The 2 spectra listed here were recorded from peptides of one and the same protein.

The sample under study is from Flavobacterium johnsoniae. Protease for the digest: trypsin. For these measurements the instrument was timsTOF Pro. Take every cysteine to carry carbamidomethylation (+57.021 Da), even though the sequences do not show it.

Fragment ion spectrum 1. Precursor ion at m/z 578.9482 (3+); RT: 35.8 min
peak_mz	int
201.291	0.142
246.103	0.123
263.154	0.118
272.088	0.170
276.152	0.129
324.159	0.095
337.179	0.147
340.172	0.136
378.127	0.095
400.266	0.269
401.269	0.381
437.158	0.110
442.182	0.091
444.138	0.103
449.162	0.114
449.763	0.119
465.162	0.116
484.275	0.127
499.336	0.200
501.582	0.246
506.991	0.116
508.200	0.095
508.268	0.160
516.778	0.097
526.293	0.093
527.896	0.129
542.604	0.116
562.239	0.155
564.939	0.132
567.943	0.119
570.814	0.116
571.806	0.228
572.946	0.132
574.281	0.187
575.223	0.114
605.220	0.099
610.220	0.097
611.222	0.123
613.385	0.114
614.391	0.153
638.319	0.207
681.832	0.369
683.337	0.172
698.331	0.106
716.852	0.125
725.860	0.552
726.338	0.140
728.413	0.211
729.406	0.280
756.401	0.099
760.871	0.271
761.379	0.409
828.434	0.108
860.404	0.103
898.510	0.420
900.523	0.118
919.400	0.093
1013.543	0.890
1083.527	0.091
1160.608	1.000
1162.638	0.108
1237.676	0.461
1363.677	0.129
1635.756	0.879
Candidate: VDASSDFN[Deamidated]GIDNVPKR (almost certain)
Annotated peaks: {"400.266": "y3", "499.336": "y4", "613.385": "y5", "728.413": "y6", "898.510": "y8", "449.763": "y8^2", "1013.543": "y9", "1160.608": "y10", "638.319": "y11^2", "681.832": "y12^2", "760.871": "y14^2", "1635.756": "y15", "575.223": "b6", "571.806": "y10-H2O^2", "716.852": "y13-NH3^2", "572.946": "p-H2O^3", "378.127": "internal DFN[Deamidated]", "465.162": "internal SDFN[Deamidated]", "761.379": "y14^2 iso1"}

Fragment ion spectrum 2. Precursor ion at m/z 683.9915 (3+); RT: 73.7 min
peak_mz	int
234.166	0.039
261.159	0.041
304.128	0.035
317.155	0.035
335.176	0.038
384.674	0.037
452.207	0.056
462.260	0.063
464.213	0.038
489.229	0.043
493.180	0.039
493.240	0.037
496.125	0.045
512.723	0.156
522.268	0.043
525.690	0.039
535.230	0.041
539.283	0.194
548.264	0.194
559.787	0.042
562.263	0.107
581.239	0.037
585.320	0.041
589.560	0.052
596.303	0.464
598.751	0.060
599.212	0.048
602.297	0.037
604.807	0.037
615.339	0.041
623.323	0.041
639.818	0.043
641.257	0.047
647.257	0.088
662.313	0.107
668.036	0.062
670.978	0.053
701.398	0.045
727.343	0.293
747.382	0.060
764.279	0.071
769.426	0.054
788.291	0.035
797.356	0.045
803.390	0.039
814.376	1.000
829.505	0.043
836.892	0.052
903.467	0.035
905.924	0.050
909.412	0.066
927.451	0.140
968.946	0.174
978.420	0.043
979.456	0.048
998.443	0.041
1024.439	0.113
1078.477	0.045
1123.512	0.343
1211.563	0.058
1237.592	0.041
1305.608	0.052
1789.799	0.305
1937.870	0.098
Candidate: LFSPHPDDDVISMGGTFSK (almost certain)
Annotated peaks: {"539.283": "y5", "596.303": "y6", "727.343": "y7", "814.376": "y8", "927.451": "y9", "1789.799": "y17", "968.946": "y18^2", "261.159": "b2", "909.412": "b8", "1024.439": "b9", "512.723": "b9^2", "1123.512": "b10", "562.263": "b10^2", "662.313": "b12^2", "797.356": "y8-NH3", "1305.608": "b12-H2O"}

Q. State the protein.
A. Glucosamine-6-phosphate deaminase (nagB, A0A1M5IBR7).

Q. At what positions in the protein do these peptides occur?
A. VDASSDFNGIDNVPKR (219-234), LFSPHPDDDVISMGGTFSK (397-415).

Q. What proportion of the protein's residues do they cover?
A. The peptides include 35 of the 670 residues of the protein (5%).